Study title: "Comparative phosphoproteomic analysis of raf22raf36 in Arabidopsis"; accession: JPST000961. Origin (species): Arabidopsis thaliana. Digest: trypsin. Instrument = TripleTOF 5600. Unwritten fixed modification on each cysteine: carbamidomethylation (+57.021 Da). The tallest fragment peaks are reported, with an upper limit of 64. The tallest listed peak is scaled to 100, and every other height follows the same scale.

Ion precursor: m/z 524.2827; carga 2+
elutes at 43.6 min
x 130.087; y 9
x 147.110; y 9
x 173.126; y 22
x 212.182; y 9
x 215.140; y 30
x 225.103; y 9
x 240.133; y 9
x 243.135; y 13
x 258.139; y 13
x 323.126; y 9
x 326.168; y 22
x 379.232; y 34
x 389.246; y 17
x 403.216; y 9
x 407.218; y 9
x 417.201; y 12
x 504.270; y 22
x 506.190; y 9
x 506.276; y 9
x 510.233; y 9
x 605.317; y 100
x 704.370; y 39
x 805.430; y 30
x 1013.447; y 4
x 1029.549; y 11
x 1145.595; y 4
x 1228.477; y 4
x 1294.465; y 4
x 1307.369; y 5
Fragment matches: 147.110 (y_1 +K); 389.246 (y_3 +IE); 504.270 (y_4 +D); 605.317 (y_5 +T); 704.370 (y_6 +V); 805.430 (y_7 +T); 403.216 (y_7(2+)); 243.135 (b_2 +EL); 130.087 (y_1-NH3); 326.168 (b_3-H2O); 215.140 (a_2); 417.201 (int TVTD)
Peptide candidates: {"ELTVTDIEK": "confident"}
Formula: C45H78N10O18
Calculated mass: 1046.5496 Da
Matched intensity: 65%
From protein: ATP synthase subunit delta, chloroplastic (ATPD, Q9SSS9)
Protein positions: 70-78
Protein's organism: Arabidopsis thaliana
Neutral mass: 1046.551 Da
Peptide ends: one end was not made by the enzyme
Order not fixed by the main ion series: E1-L2, I7-E8